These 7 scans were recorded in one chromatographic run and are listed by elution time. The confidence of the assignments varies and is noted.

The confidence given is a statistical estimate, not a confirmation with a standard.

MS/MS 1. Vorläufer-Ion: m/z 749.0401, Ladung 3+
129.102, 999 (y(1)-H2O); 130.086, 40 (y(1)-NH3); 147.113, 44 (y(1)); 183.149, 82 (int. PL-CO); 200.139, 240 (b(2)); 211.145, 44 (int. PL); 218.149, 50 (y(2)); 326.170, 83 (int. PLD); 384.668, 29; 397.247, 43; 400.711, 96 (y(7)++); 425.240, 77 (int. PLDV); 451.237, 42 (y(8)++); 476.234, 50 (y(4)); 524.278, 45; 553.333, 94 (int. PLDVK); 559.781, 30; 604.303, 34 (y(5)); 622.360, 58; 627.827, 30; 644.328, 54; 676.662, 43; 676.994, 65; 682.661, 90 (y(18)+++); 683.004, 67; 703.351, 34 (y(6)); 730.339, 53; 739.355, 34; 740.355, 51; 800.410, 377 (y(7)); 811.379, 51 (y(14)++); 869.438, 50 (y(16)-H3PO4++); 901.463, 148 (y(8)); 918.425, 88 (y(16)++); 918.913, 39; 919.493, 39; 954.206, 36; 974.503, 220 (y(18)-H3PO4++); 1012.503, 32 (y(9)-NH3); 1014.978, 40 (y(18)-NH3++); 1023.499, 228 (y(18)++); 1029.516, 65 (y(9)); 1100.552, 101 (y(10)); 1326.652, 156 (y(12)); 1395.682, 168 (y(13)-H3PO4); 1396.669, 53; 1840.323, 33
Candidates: {"AKPLDVKS[Phospho]PEAQTPVQEEAK": 0.98}
Chemical formula: C94H158N25O36P; Calculated mass: 2244.1039 Da; Matched intensity: 83%; Cleavages seen: 13 of 19

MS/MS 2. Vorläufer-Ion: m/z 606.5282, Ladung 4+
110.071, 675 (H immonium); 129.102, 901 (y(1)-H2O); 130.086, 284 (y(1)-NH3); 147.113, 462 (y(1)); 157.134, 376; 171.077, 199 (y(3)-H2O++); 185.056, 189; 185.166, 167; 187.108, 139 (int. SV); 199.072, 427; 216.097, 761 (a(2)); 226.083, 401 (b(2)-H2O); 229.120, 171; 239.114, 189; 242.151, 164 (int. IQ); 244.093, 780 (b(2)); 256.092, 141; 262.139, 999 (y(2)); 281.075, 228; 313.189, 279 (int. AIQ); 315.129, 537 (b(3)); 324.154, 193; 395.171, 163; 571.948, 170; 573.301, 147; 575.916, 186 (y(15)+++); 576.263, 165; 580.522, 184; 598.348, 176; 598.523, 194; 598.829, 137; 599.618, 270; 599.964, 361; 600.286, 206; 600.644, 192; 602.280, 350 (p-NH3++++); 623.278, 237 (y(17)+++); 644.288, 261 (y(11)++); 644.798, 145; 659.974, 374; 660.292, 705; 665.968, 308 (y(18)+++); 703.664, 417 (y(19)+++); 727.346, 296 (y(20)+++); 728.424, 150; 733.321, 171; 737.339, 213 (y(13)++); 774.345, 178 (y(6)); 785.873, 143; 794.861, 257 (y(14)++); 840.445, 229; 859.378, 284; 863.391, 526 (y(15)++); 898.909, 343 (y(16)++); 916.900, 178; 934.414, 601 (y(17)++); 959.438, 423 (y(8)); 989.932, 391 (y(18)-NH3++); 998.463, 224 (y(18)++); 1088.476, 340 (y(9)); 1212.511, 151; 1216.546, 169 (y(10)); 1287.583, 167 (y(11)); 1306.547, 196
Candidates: {"NEAIQAAHDSVAQEGQC[Carbamidomethyl]RVD[Dehydrated]DK": 0.80}

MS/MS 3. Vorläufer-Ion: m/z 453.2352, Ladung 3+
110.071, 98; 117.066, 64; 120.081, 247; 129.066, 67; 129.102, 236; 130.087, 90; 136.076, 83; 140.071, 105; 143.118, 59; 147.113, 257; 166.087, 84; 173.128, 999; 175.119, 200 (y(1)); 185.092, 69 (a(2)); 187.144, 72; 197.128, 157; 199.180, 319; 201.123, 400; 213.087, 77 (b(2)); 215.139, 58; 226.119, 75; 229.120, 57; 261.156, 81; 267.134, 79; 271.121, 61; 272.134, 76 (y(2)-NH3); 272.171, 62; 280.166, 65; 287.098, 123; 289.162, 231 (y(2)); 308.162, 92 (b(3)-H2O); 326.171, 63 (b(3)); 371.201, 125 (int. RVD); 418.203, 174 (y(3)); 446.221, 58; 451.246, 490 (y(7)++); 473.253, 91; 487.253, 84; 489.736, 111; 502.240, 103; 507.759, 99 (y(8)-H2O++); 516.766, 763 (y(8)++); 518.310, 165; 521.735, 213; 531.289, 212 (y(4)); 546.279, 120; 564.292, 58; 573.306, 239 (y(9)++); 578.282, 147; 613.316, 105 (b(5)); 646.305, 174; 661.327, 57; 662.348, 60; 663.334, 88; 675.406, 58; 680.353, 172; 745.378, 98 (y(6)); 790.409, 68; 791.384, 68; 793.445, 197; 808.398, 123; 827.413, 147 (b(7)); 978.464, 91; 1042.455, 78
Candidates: {"[Glu->pyro-Glu]-ETLMRVDLENR": 0.70}

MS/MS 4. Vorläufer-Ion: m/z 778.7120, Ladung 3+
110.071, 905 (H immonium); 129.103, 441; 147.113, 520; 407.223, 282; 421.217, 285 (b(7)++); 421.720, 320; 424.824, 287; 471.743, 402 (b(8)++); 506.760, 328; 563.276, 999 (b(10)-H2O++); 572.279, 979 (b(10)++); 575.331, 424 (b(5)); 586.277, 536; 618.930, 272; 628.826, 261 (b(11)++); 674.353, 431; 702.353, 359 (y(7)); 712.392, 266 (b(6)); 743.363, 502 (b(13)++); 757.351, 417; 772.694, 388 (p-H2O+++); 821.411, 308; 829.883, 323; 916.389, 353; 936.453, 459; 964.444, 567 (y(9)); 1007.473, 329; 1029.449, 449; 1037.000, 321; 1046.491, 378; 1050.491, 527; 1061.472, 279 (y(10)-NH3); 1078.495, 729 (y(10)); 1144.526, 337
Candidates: {"RLTGFHETSNINDFS[Formyl]AGVANR": 0.35}

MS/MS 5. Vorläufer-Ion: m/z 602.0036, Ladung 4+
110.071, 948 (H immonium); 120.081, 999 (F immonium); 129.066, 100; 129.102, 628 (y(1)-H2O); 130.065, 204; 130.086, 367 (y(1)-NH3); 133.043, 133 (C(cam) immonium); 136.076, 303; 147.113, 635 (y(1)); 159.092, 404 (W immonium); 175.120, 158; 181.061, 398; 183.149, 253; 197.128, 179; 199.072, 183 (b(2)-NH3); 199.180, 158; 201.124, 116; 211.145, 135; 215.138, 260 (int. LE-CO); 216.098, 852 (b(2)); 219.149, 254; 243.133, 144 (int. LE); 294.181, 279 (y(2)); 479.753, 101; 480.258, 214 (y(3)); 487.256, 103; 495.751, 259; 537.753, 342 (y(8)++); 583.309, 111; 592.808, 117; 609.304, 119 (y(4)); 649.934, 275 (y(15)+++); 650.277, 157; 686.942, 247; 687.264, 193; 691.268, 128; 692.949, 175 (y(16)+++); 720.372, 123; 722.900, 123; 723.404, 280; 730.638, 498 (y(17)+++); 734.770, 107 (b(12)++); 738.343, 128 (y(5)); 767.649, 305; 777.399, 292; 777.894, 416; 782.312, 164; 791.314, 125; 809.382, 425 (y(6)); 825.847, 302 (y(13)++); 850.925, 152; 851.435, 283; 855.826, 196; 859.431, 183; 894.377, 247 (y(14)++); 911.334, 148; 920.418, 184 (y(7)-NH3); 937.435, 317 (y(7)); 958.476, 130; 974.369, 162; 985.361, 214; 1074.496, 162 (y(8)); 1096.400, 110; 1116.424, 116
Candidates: {"SQLEC[Carbamidomethyl]HSDQN[Deamidated]MHQAEEWFK": 0.65, "SQLEC[Carbamidomethyl]HSDQ[Deamidated]NMHQAEEWFK": 0.30}
The doubt is over which residue is modified.

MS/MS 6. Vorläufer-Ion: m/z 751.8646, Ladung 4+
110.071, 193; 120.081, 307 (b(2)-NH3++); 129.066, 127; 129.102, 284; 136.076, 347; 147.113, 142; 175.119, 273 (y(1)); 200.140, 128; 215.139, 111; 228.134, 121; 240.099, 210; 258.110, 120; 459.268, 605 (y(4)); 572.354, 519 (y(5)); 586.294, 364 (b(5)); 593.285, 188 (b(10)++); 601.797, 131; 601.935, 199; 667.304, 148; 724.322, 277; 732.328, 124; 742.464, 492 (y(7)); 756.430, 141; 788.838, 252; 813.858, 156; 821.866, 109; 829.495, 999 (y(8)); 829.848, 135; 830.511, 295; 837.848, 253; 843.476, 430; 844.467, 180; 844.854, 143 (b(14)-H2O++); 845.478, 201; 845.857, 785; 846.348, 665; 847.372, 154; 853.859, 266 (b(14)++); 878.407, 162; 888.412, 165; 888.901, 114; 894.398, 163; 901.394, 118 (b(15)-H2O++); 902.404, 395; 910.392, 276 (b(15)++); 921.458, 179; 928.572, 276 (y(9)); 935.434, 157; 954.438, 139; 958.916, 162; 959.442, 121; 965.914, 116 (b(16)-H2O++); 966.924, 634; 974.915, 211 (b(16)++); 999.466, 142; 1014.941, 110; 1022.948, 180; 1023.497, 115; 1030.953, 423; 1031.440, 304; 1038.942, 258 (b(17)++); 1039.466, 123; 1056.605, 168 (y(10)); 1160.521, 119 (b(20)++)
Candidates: {"RVTNDARENEM[Dioxidation]DENLEQVSGIIGNLR": 0.35}

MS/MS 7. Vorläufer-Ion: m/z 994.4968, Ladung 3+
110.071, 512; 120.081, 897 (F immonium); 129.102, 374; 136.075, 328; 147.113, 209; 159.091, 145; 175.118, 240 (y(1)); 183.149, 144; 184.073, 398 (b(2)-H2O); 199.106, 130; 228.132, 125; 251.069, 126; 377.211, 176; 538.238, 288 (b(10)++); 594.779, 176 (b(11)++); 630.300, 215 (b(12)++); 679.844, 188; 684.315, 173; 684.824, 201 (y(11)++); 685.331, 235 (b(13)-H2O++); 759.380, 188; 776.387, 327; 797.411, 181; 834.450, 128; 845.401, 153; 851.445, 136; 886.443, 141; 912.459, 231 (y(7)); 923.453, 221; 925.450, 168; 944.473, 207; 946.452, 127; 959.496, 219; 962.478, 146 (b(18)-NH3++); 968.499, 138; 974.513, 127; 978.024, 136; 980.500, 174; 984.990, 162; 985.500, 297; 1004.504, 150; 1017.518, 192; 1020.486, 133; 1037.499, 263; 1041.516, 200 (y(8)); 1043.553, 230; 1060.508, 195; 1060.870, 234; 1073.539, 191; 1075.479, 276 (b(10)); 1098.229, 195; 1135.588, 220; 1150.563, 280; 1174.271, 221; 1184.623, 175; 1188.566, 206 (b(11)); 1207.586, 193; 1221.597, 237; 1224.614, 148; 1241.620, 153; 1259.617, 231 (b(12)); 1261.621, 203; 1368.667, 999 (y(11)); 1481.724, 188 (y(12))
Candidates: {"NSDGKIEMAELAQILPTEENFLLCFR": 0.70}

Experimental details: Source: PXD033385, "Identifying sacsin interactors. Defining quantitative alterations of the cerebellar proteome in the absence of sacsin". Species listed for the study: Homo sapiens and Mus musculus. The study asks what sacsin, the protein lost in the neurodegenerative ataxia ARSACS, does in neurons. Endogenous sacsin was immunoprecipitated from SH-SY5Y cells differentiated into neurons, with SACS knockout cells as the negative control, to find its interactors. Label-free proteomics compared cerebella of 5-month-old Sacs knockout and wild-type mice (3 each, each injected twice). Digestion: trypsin. Fragmentation: HCD.